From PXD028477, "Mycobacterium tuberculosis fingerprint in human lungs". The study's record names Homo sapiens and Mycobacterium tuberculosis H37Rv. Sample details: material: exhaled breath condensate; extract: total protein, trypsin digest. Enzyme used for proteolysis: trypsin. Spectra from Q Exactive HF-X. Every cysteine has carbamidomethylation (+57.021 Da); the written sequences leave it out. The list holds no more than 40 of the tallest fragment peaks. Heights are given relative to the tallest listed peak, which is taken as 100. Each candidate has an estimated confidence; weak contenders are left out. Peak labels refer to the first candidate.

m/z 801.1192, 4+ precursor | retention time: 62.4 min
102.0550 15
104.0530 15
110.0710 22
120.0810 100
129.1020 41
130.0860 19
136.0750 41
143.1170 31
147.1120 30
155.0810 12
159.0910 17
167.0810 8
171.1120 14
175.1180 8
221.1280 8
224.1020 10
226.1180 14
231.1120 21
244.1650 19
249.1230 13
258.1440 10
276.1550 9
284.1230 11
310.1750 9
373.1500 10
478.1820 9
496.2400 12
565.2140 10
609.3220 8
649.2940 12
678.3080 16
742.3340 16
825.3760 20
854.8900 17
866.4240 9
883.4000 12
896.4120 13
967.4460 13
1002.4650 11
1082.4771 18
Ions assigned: 120.0810: imm(F), 129.1020: y1-H2O, 143.1170: AV-CO internal, 147.1120: y1, 110.0710: imm(H), 825.3760: y6, 130.0860: y1-NH3, 1082.4771: y9, 854.8900: b14 2+, 159.0910: imm(W), 678.3080: y5, 742.3340: b12 2+, 102.0550: imm(E), 226.1180: PQ internal, 171.1120: AV internal, 967.4460: y8, 896.4120: y7, 649.2940: b11 2+, 155.0810: GP internal, 883.4000: b15 2+, 565.2140: b5, 258.1440: y2-H2O, 478.1820: b4, 276.1550: y2
Peptide call: D(-h2o)GWHSWPIAHQWPQGPSAVDAAFSWEEK (35%)